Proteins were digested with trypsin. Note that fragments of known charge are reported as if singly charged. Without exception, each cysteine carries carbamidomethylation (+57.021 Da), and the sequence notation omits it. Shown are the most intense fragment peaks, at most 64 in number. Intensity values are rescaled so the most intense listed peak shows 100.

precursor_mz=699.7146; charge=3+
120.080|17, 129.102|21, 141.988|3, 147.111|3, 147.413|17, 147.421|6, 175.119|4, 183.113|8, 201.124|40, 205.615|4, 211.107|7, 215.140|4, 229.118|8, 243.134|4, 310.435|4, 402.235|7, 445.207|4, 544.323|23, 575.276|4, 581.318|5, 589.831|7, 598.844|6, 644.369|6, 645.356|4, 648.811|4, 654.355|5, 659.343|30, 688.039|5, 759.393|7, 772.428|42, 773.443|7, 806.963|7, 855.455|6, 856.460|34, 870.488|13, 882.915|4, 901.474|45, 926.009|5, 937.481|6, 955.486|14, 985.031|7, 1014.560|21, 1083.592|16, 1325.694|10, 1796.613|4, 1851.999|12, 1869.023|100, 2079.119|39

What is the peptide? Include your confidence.
EVEQLRAEKLEIDQQLR
Match confidence: 0.99
Other contenders: none found

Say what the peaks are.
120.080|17 ?, 129.102|21 ?, 141.988|3 ?, 147.111|3 ?, 147.413|17 ?, 147.421|6 ?, 175.119|4 y_1, 183.113|8 ?, 201.124|40 a_2, 205.615|4 ?, 211.107|7 b_2-H2O, 215.140|4 internal LE-CO, 229.118|8 b_2, 243.134|4 internal LE, 310.435|4 ?, 402.235|7 ?, 445.207|4 ?, 544.323|23 y_4, 575.276|4 ?, 581.318|5 ?, 589.831|7 b_10-H2O²⁺, 598.844|6 b_10²⁺, 644.369|6 ?, 645.356|4 ?, 648.811|4 ?, 654.355|5 b_11-H2O²⁺, 659.343|30 y_5, 688.039|5 ?, 759.393|7 ?, 772.428|42 y_6, 773.443|7 ?, 806.963|7 ?, 855.455|6 ?, 856.460|34 ?, 870.488|13 y_14²⁺, 882.915|4 ?, 901.474|45 y_7, 926.009|5 y_15-H2O²⁺, 937.481|6 b_8-H2O, 955.486|14 b_8, 985.031|7 ?, 1014.560|21 y_8, 1083.592|16 b_9, 1325.694|10 b_11, 1796.613|4 ?, 1851.999|12 y_15-NH3, 1869.023|100 y_15, 2079.119|39 ?